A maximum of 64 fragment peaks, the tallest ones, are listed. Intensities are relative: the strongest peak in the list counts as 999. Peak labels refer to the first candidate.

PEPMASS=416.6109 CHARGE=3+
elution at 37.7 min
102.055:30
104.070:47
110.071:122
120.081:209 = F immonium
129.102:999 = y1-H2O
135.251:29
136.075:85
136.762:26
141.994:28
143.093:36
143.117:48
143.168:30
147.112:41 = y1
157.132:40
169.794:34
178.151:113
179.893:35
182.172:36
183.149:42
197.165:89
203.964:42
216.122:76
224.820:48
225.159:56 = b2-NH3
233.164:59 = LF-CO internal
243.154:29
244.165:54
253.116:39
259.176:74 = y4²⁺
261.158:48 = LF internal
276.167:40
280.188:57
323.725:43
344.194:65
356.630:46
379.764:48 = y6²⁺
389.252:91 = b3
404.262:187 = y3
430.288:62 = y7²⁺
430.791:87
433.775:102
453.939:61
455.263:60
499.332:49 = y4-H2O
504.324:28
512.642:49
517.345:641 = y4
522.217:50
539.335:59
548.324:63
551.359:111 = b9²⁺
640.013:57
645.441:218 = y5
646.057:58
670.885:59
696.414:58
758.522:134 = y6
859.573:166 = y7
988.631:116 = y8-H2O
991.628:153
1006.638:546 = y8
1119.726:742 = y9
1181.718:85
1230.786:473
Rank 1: KLFTLKLTRK (high, 99%)
Modifications: none
Formula: C59H106N16O13
Calculated mass: 1246.8125 Da
Backbone bonds with an ion: 8 of 9
Protein's organism: Homo sapiens

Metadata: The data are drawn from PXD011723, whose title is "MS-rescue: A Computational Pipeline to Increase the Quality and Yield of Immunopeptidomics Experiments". Species: Homo sapiens. The experiment did not involve protease digestion of the sample. Instrument of acquisition: Orbitrap Fusion Lumos.